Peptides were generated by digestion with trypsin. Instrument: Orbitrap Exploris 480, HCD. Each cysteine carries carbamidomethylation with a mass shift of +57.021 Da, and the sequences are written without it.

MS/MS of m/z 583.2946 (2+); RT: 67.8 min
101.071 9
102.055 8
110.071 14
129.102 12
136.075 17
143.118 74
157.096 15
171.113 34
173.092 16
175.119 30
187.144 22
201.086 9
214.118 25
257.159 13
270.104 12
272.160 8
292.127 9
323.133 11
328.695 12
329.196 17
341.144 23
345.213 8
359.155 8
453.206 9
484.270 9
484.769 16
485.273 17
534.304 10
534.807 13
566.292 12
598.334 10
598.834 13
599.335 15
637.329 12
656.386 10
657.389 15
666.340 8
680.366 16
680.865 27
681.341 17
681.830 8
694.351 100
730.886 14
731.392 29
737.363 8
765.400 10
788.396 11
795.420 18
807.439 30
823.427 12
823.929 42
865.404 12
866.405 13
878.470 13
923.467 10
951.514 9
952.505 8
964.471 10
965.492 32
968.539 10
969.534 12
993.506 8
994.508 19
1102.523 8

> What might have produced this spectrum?
EASAIGAIYDR [almost certain, 99%]

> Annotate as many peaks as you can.
102.055	a1
136.075	imm(Y)
173.092	a2
175.119	y1
201.086	b2
270.104	b3-H2O
272.160	int SAI
341.144	b4-H2O
359.155	b4
453.206	y3
566.292	y4
637.329	y5
694.351	y6
807.439	y7
878.470	y8

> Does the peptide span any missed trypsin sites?
No missed sites.

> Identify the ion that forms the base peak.
Peak m/z 694.351 -> y6: the last 6 residues (GAIYDR), charge 1+.

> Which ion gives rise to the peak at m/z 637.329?
The ion at m/z 637.329 is y5, corresponding to the last 5 residues (AIYDR), charge 1+.

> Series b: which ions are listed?
b2 and b4.